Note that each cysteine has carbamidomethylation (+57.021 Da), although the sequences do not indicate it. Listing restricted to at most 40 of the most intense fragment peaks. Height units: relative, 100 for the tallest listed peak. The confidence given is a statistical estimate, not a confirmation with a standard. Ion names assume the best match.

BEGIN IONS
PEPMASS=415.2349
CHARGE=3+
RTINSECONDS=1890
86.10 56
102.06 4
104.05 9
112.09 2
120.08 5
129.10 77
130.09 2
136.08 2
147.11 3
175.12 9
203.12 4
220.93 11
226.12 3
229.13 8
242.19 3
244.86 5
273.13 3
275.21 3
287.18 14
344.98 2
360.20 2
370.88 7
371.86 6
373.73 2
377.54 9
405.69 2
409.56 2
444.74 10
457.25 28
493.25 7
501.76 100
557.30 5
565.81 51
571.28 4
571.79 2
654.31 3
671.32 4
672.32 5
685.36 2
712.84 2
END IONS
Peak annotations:
ion	m/z
y1 +R	175.12
y4++ +IRE	287.18
y6++ +WE	444.74
y7++ +N	501.76
y8++ +K	565.81
y8+++	377.54
b2 +LK	242.19
y5-NH3	685.36
y7-NH3++	493.25
y8-NH3++	557.30
p-NH3+++	409.56
imm(L/I)	86.10
imm(E)	102.06
imm(R-NH3)	112.09
Top hit: LKNWEIRER [0.99]
Chemical formula: C55H90N18O15
Theoretical neutral mass: 1242.6833 Da
Precursor error: -0.3 ppm
Bonds covered: 5 of 8
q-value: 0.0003
Stretches of unproven order: W4-E5, I6-E8

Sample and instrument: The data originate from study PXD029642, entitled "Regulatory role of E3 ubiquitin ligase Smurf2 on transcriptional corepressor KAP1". The analysed material came from Homo sapiens. Recorded for this sample: strain: HEK293T; material: cells; genotype: FLAG-KAP1 overexpression. Proteolytic enzyme: trypsin. Instrument and fragmentation method: Q Exactive, HCD.